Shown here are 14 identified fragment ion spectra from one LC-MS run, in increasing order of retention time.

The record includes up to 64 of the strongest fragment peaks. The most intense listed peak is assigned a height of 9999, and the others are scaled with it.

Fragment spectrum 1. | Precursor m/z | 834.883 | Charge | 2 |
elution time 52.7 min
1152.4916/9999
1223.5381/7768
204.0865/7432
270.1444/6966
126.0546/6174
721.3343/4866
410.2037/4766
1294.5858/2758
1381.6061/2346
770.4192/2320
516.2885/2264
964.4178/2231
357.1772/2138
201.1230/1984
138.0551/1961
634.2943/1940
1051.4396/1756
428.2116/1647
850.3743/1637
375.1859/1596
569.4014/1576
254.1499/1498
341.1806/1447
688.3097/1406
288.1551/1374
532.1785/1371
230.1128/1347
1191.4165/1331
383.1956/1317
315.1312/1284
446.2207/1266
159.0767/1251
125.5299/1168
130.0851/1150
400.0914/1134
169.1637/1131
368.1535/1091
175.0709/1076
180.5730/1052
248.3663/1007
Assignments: 634.2943 -> y5, 721.3343 -> y6 +S, 850.3743 -> y7 +E, 964.4178 -> y8 +N, 1051.4396 -> y9 +S, 1152.4916 -> y10 +T, 1223.5381 -> y11 +A, 1294.5858 -> y12 +A, 1381.6061 -> y13 +S, 175.0709 -> b2 +SS, 288.1551 -> b3 +L, 375.1859 -> b4 +S, 446.2207 -> b5 +A, 130.0851 -> y1-17, 270.1444 -> b3-18, 357.1772 -> b4-18, 428.2116 -> b5-18, 159.0767 -> int(SA), 201.1230 -> int(SL), 230.1128 -> int(TQ)
Assignment: SSLSAATSNESTQEEK
Confidence: 99%
Competing matches: n/a
Source protein: C2 domain-containing protein (TRIADDRAFT_60419, B3S861)

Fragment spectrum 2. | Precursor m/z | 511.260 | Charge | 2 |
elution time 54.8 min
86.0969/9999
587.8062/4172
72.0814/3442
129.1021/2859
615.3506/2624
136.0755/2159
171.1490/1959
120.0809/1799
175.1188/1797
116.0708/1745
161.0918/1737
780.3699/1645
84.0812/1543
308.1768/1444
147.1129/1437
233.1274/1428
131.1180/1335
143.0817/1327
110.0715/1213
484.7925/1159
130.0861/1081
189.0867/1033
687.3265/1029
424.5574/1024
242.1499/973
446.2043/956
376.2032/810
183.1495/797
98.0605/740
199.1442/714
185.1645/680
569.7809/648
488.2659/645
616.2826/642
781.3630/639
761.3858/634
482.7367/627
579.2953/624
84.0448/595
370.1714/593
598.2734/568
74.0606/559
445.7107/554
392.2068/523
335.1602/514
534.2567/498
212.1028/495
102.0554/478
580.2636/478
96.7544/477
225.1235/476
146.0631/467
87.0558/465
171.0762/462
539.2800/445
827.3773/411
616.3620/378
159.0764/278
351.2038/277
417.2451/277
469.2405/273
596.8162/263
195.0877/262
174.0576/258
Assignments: 147.1129 -> y1 +K, 351.2038 -> y3 +GF, 488.2659 -> y4 +H, 780.3699 -> y6 +YE, 242.1499 -> b2 +IQ, 534.2567 -> b4 +YE, 129.1021 -> y1-18, 130.0861 -> y1-17, 445.7107 -> y7-18^2+, 446.2043 -> y7-17^2+, 225.1235 -> b2-17, 84.0448 -> immonium E-18, 84.0812 -> immonium K-17, 86.0969 -> immonium L/I, 102.0554 -> immonium E, 110.0715 -> immonium H, 120.0809 -> immonium F, 136.0755 -> immonium Y
Assignment: IQYEHGFK
Confidence: 99%
Competing matches: n/a
Source protein: Transmembrane 9 superfamily member (TRIADDRAFT_27647, B3S1C0)

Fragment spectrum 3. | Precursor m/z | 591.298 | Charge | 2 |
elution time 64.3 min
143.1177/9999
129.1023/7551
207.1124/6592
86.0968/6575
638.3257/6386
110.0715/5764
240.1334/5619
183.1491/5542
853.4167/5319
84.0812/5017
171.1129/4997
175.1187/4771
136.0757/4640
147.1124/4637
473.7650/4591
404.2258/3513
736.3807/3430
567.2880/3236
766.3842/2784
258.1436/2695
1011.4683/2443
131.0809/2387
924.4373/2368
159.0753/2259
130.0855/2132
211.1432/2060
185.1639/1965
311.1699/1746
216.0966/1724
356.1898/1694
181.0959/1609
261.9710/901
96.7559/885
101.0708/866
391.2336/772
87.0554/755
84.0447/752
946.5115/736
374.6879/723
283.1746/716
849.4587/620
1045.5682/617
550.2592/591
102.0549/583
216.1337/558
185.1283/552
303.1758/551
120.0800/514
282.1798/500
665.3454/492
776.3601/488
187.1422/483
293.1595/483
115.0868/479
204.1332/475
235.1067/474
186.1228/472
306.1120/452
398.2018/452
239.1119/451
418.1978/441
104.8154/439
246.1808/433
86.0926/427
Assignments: 175.1187 -> y1 +R, 303.1758 -> y2 +Q, 404.2258 -> y3 +T, 567.2880 -> y4 +Y, 638.3257 -> y5 +A, 766.3842 -> y6 +Q, 853.4167 -> y7 +S, 171.1129 -> b2 +GL, 258.1436 -> b3 +S, 550.2592 -> y4-17, 374.6879 -> y6-18^2+, 240.1334 -> b3-18, 311.1699 -> b4-18, 398.2018 -> b5-18, 143.1177 -> a2, 131.0809 -> int(SA-28), 159.0753 -> int(SA), 207.1124 -> int(AY-28), 216.0966 -> int(SQ), 235.1067 -> int(AY), 84.0447 -> immonium Q-17, 86.0968 -> immonium L/I, 101.0708 -> immonium Q, 136.0757 -> immonium Y
Assignment: GLSASQAYTQR
Confidence: 99%
Competing matches: n/a
Source protein: Uncharacterized protein (TRIADDRAFT_26445, B3S066)

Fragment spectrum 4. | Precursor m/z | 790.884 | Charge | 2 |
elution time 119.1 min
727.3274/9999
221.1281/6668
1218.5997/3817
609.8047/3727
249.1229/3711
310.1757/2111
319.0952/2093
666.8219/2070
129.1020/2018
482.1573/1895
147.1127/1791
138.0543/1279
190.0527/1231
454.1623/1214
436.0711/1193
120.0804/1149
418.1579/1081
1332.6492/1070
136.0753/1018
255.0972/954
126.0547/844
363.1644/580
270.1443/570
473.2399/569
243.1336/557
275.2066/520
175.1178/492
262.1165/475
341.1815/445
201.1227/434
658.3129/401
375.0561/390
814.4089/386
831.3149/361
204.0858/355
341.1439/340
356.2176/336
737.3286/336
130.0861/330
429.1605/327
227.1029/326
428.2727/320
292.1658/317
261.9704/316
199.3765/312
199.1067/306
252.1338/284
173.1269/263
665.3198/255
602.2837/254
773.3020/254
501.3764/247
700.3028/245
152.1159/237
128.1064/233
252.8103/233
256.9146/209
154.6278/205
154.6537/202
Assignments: 147.1127 -> y1 +K, 275.2066 -> y2 +K, 501.3764 -> y4 +IL, 1218.5997 -> y10, 609.8047 -> y10^2+, 1332.6492 -> y11 +N, 666.8219 -> y11^2+, 249.1229 -> b2 +TF, 363.1644 -> b3 +N, 129.1020 -> y1-18, 130.0861 -> y1-17, 658.3129 -> y11-17^2+, 773.3020 -> b7-18, 221.1281 -> a2, 199.1067 -> int(PE-28), 227.1029 -> int(PE), 243.1336 -> int(EI), 262.1165 -> int(FN), 341.1439 -> int(NPE), 356.2176 -> int(EIL), 429.1605 -> int(PESD), 120.0804 -> immonium F
Assignment: TFNPESDC(+57.02)EILKK
Confidence: 90%
Competing matches: n/a
Source protein: Annexin (TRIADDRAFT_57118, B3S0N9)

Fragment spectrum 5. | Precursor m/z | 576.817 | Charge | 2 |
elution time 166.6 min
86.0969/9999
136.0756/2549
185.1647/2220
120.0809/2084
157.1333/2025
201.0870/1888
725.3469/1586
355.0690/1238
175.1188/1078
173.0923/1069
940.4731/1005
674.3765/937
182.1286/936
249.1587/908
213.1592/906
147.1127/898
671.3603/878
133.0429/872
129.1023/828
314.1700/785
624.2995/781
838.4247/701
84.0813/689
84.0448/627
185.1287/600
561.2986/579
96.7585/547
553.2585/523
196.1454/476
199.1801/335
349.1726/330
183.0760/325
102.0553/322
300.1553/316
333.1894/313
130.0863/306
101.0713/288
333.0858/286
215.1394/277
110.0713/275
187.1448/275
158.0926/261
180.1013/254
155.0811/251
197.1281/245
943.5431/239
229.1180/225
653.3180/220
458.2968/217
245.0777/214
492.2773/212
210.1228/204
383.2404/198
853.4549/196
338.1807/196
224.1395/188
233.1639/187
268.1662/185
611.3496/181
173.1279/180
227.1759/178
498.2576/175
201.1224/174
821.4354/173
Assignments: 147.1127 -> y1 +K, 383.2404 -> y3 +HV, 611.3496 -> y5 +LD, 185.1287 -> b2 +AL, 300.1553 -> b3 +D, 129.1023 -> y1-18, 130.0863 -> y1-17, 157.1333 -> a2, 84.0448 -> immonium E-18, 84.0813 -> immonium K-17, 86.0969 -> immonium L/I, 102.0553 -> immonium E, 110.0713 -> immonium H
Assignment: ALDELLDHVK
Confidence: 95%
Competing matches: n/a
Source protein: Terpene cyclase/mutase family member (TRIADDRAFT_22852, B3RQW9)
Further peaks fit a co-eluting peptide: EALLTAGFSDK (2+, m/z 576.30): 201.0870 -> b2, 314.1700 -> b3, 349.1726 -> y3, 553.2585 -> y5, 624.2995 -> y6, 725.3469 -> y7, 838.4247 -> y8

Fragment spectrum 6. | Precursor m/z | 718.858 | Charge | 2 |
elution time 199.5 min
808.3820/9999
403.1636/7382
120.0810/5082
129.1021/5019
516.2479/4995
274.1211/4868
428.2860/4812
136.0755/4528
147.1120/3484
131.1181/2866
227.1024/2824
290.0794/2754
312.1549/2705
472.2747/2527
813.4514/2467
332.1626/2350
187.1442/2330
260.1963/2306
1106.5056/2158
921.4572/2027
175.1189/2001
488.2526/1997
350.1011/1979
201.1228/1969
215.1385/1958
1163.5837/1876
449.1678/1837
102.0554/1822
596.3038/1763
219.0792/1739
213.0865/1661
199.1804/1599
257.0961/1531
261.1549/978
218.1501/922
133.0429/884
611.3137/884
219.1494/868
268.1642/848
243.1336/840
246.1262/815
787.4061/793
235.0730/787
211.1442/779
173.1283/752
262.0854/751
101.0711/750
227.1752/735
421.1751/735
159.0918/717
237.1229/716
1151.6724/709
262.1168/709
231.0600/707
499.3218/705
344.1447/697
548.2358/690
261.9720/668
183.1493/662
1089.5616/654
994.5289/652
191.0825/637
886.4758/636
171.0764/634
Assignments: 147.1120 -> y1 +K, 596.3038 -> y5, 808.3820 -> y7 +PD, 921.4572 -> y8 +I, 1163.5837 -> y10 +EL, 274.1211 -> b2 +IC(+57.02), 403.1636 -> b3 +E, 516.2479 -> b4 +L, 129.1021 -> y1-18, 611.3137 -> b5-18, 246.1262 -> a2, 488.2526 -> a4, 102.0554 -> immonium E, 120.0810 -> immonium F, 133.0429 -> immonium C(cam)
Assignment: IC(+57.02)ELIPDNTFSK
Confidence: 99%
Competing matches: n/a
Source protein: Fatty acid synthase (TRIADDRAFT_34034, B3SDM5)

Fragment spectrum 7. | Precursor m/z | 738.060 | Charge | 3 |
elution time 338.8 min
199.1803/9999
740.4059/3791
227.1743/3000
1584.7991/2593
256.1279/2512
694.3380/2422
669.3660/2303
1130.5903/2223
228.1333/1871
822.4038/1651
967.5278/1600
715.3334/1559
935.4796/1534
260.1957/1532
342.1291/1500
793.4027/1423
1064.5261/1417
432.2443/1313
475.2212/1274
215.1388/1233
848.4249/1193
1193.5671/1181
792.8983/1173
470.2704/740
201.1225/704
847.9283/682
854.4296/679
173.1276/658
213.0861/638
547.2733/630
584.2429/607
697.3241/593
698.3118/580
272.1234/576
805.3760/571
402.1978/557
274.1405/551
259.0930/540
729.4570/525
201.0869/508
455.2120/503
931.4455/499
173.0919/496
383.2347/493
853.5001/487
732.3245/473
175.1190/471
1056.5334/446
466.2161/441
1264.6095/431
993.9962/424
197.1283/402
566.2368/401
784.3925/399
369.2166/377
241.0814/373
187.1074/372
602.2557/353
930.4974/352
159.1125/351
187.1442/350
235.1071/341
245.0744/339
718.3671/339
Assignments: 383.2347 -> y3 +HVK, 470.2704 -> y4 +S, 669.3660 -> y6 +AQ, 740.4059 -> y7 +A, 967.5278 -> y9 +NL, 1130.5903 -> y10 +Y, 1584.7991 -> y14, 792.8983 -> y14^2+, 227.1743 -> b2 +II, 784.3925 -> y14-17^2+, 847.9283 -> y15-18^2+, 848.4249 -> y15-17^2+, 199.1803 -> a2, 159.1125 -> int(SV-28), 173.1276 -> int(IS-28), 187.1074 -> int(SV), 201.1225 -> int(IS), 213.0861 -> int(PD), 228.1333 -> int(VQ), 245.0744 -> int(DE), 256.1279 -> int(SSV-18), 274.1405 -> int(SSV), 342.1291 -> int(PDE), 402.1978 -> int(SSVQ), 455.2120 -> int(PDEI), 793.4027 -> y14^2+ isotope
Assignment: IISSVQPDEIYNLAAQSHVK
Confidence: 90%
Competing matches: n/a
Source protein: GDP-mannose 4,6 dehydratase (TRIADDRAFT_50808, B3S7D6)

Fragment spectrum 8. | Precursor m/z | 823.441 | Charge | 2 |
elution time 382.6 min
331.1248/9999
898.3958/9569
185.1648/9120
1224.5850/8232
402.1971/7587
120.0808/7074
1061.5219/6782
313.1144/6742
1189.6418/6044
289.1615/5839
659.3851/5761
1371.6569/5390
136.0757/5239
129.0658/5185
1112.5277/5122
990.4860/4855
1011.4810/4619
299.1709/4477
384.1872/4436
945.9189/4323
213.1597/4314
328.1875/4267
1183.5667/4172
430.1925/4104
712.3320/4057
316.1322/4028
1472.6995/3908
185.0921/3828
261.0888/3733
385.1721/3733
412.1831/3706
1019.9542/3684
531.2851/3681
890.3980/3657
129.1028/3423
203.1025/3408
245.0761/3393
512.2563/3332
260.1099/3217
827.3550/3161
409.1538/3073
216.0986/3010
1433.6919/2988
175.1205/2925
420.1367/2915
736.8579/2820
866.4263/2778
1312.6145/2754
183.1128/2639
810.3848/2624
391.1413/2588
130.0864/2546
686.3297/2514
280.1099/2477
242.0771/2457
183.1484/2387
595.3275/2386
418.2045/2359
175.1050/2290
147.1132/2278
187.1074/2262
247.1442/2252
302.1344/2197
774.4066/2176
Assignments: 147.1132 -> y1 +K, 866.4263 -> y8, 1189.6418 -> y11 +PLL, 595.3275 -> y11^2+, 213.1597 -> b2 +IV, 328.1875 -> b3 +D, 129.1028 -> y1-18, 130.0864 -> y1-17, 185.1648 -> a2, 120.0808 -> immonium F
Assignment: IVDEPLLDSAIDFAK
Confidence: 90%
Competing matches: n/a
Source protein: Peroxisomal bifunctional enzyme (TRIADDRAFT_63801, B3RQJ3)
Further peaks fit a co-eluting peptide: AGSDVMQC(+57.02)FTFYASEDKLENR (3+, m/z 823.37): 129.0658 -> b2, 175.1205 -> y1, 216.0986 -> b3, 289.1615 -> y2, 331.1248 -> b4, 418.2045 -> y3, 430.1925 -> b5, 531.2851 -> y4, 659.3851 -> y5, 774.4066 -> y6, 990.4860 -> y8, 1061.5219 -> y9, 1224.5850 -> y10, 1371.6569 -> y11, 1472.6995 -> y12

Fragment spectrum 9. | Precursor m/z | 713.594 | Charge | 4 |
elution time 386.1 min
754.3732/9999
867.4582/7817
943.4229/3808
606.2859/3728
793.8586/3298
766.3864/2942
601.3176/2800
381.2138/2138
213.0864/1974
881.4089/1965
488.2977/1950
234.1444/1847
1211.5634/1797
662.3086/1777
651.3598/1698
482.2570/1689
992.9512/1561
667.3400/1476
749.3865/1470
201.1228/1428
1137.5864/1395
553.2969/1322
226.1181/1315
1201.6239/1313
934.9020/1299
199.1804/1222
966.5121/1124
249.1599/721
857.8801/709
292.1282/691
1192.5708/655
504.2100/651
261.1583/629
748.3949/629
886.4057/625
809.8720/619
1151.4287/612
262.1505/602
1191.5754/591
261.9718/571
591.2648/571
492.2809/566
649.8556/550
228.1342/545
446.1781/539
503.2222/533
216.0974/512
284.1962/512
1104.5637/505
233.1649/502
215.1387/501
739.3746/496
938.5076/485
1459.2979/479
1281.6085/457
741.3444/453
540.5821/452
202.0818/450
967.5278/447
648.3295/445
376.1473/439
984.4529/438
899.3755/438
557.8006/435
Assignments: 234.1444 -> y2 +SK, 381.2138 -> y3 +F, 482.2570 -> y4 +T, 553.2969 -> y5 +A, 667.3400 -> y6 +N, 754.3732 -> y7 +S, 867.4582 -> y8 +I, 966.5121 -> y9 +V, 1137.5864 -> y11 +GN, 488.2977 -> b4, 651.3598 -> b5 +Y, 766.3864 -> b6 +D, 881.4089 -> b7 +D, 1211.5634 -> b10 +KSD, 606.2859 -> b10^2+, 793.8586 -> b13^2+ +PDY, 857.8801 -> b14^2+ +Q, 886.4057 -> b15^2+ +G, 591.2648 -> b15^3+, 943.4229 -> b16^2+ +N, 992.9512 -> b17^2+ +V, 662.3086 -> b17^3+, 934.9020 -> b16-17^2+, 984.4529 -> b17-17^2+, 201.1228 -> int(IS), 202.0818 -> int(SN), 213.0864 -> int(DP), 233.1649 -> int(LF-28), 261.1583 -> int(LF), 292.1282 -> int(YQ), 376.1473 -> int(PDY), 504.2100 -> int(PDYQ)
Assignment: RLFAYDDKSDPDYQGNVISNATFSK
Confidence: 99%
Competing matches: n/a
Source protein: Aminotransferase class I/classII large domain-containing protein (TRIADDRAFT_53439, B3RP84)

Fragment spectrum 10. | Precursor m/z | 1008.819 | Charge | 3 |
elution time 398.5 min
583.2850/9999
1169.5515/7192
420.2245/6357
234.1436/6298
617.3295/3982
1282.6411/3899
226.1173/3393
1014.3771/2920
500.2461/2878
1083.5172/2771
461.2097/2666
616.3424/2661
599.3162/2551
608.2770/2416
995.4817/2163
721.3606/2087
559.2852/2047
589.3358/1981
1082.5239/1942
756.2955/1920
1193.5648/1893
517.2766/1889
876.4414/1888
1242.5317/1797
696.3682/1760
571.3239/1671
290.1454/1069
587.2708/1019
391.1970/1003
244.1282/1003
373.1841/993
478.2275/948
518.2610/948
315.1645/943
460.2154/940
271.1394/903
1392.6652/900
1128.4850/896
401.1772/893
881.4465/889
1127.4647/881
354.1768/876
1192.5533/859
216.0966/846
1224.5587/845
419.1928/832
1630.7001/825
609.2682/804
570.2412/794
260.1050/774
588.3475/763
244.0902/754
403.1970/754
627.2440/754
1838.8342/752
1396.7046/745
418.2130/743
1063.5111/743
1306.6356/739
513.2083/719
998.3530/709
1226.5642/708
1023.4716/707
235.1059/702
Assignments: 234.1436 -> y2 +SK, 420.2245 -> y3 +W, 583.2850 -> y4 +Y, 696.3682 -> y5 +I, 881.4465 -> y7 +NA, 995.4817 -> y8 +N, 1082.5239 -> y9 +S, 1169.5515 -> y10 +S, 1282.6411 -> y11 +L, 517.2766 -> b5, 616.3424 -> b6 +V, 403.1970 -> y3-17, 500.2461 -> b5-17, 599.3162 -> b6-17, 588.3475 -> a6, 216.0966 -> int(NE-28), 244.0902 -> int(NE), 271.1394 -> int(NGV), 513.2083 -> int(PDWN), 756.2955 -> int(PDWNNE)
Assignment: VVFNGVPDWNNEEEILSSNNAIYWSK
Confidence: 90%
Competing matches: n/a
Source protein: Uncharacterized protein (TRIADDRAFT_64278, B3S899)

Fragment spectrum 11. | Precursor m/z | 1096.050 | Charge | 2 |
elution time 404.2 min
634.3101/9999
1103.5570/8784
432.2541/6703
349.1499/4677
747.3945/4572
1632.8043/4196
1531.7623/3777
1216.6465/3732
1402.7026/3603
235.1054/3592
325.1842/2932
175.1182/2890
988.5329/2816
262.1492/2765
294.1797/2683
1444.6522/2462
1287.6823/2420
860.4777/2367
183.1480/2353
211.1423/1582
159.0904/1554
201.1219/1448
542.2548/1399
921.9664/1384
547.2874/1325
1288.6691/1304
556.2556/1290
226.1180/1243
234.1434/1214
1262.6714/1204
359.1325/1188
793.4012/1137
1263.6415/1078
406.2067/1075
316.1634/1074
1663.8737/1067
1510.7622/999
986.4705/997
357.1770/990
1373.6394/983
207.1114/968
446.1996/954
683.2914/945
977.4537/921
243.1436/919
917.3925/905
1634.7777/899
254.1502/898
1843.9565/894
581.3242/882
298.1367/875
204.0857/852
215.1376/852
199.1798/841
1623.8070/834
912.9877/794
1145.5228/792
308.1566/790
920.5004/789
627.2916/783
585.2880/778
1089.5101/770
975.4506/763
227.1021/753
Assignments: 175.1182 -> y1 +R, 262.1492 -> y2 +S, 432.2541 -> y4 +GI, 547.2874 -> y5 +D, 634.3101 -> y6 +S, 747.3945 -> y7 +I, 860.4777 -> y8 +I, 988.5329 -> y9 +Q, 1103.5570 -> y10 +D, 1216.6465 -> y11 +I, 1287.6823 -> y12 +A, 1402.7026 -> y13 +D, 1531.7623 -> y14 +E, 1632.8043 -> y15 +T, 921.9664 -> y17^2+ +PL, 235.1054 -> b2 +YA, 349.1499 -> b3 +N, 446.1996 -> b4 +P, 975.4506 -> b9, 542.2548 -> b5-17, 207.1114 -> a2, 183.1480 -> int(PL-28), 201.1219 -> int(IS), 211.1423 -> int(PL), 215.1376 -> int(LT), 325.1842 -> int(NPL), 357.1770 -> int(IDQ), 556.2556 -> int(PLTED), 627.2916 -> int(PLTEDA)
Assignment: YANPLTEDAIDQIISDGISR
Confidence: 99%
Competing matches: n/a
Source protein: Ferrochelatase (TRIADDRAFT_50124, B3RU18)

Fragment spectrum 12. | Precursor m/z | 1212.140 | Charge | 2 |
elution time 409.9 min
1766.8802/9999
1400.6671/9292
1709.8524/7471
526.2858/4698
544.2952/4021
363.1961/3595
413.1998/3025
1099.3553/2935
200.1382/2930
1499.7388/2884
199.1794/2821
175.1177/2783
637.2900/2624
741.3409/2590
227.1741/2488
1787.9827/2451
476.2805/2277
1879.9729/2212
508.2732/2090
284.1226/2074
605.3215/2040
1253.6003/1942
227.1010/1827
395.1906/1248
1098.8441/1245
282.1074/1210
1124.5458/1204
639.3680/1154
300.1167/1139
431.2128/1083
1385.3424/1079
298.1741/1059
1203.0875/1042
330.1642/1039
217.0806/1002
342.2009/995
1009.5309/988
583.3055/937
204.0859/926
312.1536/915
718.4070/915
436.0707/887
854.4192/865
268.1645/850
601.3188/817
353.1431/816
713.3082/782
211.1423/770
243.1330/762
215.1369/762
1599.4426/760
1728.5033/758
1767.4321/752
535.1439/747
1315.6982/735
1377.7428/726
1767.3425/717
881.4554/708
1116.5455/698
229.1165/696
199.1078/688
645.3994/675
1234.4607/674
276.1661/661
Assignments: 175.1177 -> y1 +R, 276.1661 -> y2 +T, 363.1961 -> y3 +S, 476.2805 -> y4 +L, 605.3215 -> y5 +E, 718.4070 -> y6 +L, 881.4554 -> y7 +Y, 1009.5309 -> y8 +Q, 1124.5458 -> y9 +D, 1253.6003 -> y10 +E, 1400.6671 -> y11 +F, 1499.7388 -> y12 +V, 1709.8524 -> y14 +PL, 1766.8802 -> y15 +G, 1879.9729 -> y16 +L, 227.1741 -> b2 +II, 342.2009 -> b3 +D, 544.2952 -> b5 +TT, 526.2858 -> b5-18, 639.3680 -> b6-18, 199.1794 -> a2, 211.1423 -> int(PL), 215.1369 -> int(TL), 217.0806 -> int(DT), 229.1165 -> int(ID), 243.1330 -> int(LE), 268.1645 -> int(LGP), 312.1536 -> int(IDT-18), 330.1642 -> int(IDT), 431.2128 -> int(IDTT)
Assignment: IIDTTLGPLVFEDQYLELSTR
Confidence: 99%
Competing matches: n/a
Source protein: P-type domain-containing protein (TRIADDRAFT_37758, B3RWC2)

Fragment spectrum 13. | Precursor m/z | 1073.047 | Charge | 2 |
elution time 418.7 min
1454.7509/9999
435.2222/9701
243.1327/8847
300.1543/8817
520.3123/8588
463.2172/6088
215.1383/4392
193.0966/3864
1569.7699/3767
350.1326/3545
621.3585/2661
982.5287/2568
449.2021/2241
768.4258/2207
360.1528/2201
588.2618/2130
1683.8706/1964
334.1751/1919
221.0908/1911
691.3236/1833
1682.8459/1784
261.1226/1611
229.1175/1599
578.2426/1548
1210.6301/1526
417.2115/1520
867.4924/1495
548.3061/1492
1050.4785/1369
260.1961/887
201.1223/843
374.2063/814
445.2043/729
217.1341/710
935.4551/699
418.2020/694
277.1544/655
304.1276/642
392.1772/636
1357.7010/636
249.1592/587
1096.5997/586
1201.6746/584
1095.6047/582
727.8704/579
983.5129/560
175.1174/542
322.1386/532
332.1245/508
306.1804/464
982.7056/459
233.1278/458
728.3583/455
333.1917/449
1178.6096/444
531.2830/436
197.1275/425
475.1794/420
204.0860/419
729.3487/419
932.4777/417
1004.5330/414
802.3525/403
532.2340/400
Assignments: 260.1961 -> y2 +IK, 520.3123 -> y4 +PY, 621.3585 -> y5 +T, 768.4258 -> y6 +F, 867.4924 -> y7 +V, 982.5287 -> y8 +D, 1095.6047 -> y9 +L, 548.3061 -> y9^2+, 1210.6301 -> y10 +D, 1357.7010 -> y11 +F, 1454.7509 -> y12 +P, 1569.7699 -> y13 +D, 1682.8459 -> y14 +I, 243.1327 -> b2 +IE, 300.1543 -> b3 +G, 463.2172 -> b4 +Y, 691.3236 -> b6 +ID, 935.4551 -> b8 +PF, 1050.4785 -> b9 +D, 445.2043 -> b4-18, 215.1383 -> a2, 435.2222 -> a4, 193.0966 -> int(GY-28), 201.1223 -> int(ID-28), 221.0908 -> int(GY), 229.1175 -> int(ID), 233.1278 -> int(PY-28), 249.1592 -> int(YI-28), 261.1226 -> int(PY), 277.1544 -> int(YI), 332.1245 -> int(EGY-18), 334.1751 -> int(GYI), 350.1326 -> int(EGY), 360.1528 -> int(DPF), 374.2063 -> int(PYI), 392.1772 -> int(YID), 449.2021 -> int(GYID), 475.1794 -> int(DPFD), 588.2618 -> int(PFDLD), 1096.5997 -> y9 isotope
Assignment: IEGYIDPFDLDVFTPYIK
Confidence: 99%
Competing matches: n/a
Source protein: Conserved oligomeric Golgi complex subunit 1 (TRIADDRAFT_54105, B3RR44)

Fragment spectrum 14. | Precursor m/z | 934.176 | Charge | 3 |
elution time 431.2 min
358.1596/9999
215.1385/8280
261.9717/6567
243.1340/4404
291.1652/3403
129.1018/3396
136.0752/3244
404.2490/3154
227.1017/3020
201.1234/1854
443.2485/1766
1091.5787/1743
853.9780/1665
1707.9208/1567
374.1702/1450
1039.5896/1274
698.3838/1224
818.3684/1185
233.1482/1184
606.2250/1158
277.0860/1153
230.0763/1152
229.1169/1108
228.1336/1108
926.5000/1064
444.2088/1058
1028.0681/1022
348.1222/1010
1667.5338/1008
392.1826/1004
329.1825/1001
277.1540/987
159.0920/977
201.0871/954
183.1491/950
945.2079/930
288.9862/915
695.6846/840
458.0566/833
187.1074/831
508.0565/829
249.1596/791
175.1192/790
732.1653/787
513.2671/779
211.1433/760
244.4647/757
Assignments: 291.1652 -> y3 +GSK, 404.2490 -> y4 +L, 698.3838 -> y6 +FF, 926.5000 -> y8 +ID, 1039.5896 -> y9 +I, 853.9780 -> y15^2+, 243.1340 -> b2 +LE, 358.1596 -> b3 +D, 129.1018 -> y1-18, 215.1385 -> a2, 183.1491 -> int(LP-28), 201.0871 -> int(EA), 201.1234 -> int(SL), 211.1433 -> int(LP), 229.1169 -> int(DI), 249.1596 -> int(IY-28), 277.1540 -> int(IY), 329.1825 -> int(KEA), 392.1826 -> int(DIY), 136.0752 -> immonium Y
Assignment: LEDIYLFSLPIKEAEIIDFFLGSK
Confidence: 90%
Competing matches: n/a
Source protein: Small ribosomal subunit protein uS5 (TRIADDRAFT_37229, B3RPU7)

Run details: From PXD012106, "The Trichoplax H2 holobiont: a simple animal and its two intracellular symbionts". The sample under study is from Trichoplax sp. H2. Conditions of this sample: material: whole animals. Digestion of the proteins employed trypsin. Instrument: Q Exactive (fragmentation by HCD).